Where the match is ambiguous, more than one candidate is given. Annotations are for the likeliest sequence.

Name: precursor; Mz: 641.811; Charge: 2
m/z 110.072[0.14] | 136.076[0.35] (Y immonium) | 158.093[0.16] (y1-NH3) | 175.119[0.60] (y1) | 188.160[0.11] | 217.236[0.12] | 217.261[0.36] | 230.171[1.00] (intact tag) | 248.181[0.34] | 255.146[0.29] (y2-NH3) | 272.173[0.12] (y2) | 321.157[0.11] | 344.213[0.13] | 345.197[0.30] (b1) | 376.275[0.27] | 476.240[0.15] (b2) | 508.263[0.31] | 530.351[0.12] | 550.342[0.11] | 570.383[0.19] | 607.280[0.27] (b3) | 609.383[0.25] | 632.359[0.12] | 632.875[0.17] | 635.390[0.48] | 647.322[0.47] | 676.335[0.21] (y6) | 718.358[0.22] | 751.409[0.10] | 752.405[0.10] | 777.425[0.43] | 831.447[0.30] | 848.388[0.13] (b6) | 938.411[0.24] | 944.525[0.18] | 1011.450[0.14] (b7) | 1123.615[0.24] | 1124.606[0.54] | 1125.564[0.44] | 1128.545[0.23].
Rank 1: [+229.1629]-DMMPGSYPR
P(correct): 0.99
Other possibilities: n/a
Mods: a TMT 6/10/11-plex tag on the N-terminus; Theoretical neutral mass: 1281.6049 Da; Matched intensity: 35%; Bonds covered: 6 of 8; Protein's organism: Rattus norvegicus; Measured neutral mass: 1281.607 Da; Order taken from the database: P4-S6
Probable co-eluting peptide: [+229.1629]-GGTSDALLYR, charge 2, m/z 641.35; its peaks: 344.21 b2, 635.39 y5, 647.32 b5, 718.36 b6, 831.45 b7, 944.53 b8

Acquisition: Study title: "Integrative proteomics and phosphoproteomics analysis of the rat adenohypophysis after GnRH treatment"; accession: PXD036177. The analysed material came from Rattus norvegicus. Digestion: trypsin. Setup: Q Exactive HF, HCD.